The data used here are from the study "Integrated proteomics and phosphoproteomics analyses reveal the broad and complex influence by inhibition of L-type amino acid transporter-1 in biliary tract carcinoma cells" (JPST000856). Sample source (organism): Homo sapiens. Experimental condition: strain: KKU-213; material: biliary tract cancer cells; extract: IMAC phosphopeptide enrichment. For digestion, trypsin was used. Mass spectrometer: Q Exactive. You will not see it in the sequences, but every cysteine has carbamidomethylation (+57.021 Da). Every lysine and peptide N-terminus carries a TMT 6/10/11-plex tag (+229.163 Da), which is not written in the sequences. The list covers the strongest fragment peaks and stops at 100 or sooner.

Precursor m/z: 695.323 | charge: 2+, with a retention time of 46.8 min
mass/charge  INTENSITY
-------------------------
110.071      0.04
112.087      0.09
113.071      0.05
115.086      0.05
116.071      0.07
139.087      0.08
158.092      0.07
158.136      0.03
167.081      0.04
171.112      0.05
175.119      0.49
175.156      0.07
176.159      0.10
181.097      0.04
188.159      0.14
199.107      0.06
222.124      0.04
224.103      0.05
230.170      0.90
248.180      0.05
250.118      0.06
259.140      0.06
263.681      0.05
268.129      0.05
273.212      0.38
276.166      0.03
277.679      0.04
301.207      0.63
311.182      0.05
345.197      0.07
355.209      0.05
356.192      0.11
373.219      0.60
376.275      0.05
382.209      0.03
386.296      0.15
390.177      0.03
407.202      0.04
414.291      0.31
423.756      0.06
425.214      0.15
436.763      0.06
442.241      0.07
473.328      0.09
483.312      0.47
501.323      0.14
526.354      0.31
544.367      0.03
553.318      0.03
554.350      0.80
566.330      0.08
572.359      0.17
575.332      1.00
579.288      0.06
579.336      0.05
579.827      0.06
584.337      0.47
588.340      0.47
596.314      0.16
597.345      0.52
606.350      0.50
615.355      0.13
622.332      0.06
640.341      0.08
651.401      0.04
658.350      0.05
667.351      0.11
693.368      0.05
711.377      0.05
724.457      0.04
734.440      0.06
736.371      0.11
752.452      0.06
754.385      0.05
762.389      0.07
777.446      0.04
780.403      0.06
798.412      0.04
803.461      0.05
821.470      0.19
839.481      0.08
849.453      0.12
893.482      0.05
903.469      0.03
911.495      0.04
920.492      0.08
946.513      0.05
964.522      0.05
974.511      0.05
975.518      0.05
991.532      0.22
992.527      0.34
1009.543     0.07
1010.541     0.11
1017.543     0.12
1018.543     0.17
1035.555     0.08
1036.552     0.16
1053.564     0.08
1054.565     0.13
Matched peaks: y1 (175.119) | y2 (276.166) | y3 (373.219) | b1 (301.207) | b2 (414.291) | y1-17 (158.092) | y2-17 (259.140) | y3-18 (355.209) | y3-17 (356.192) | y4-98 (442.241) | y6-98 (640.341) | y7-98 (711.377) | b3-98 (483.312) | b4-98 (554.350) | b5-98 (651.401) | b6-98 (752.452) | a1 (273.212) | a2 (386.296) | immonium R-17 (112.087) | tag ion (230.170)
Ranking:
  AIS(+79.97)APTS(+79.97)PTR (prob. 95%)
Formula: C50[13C]4H95N14[15N]O23P2
Bond coverage: 5 of 9
Protein's organism: Homo sapiens
Neutral mass: 1388.631 Da
Order not fixed by the main ion series: S3-S7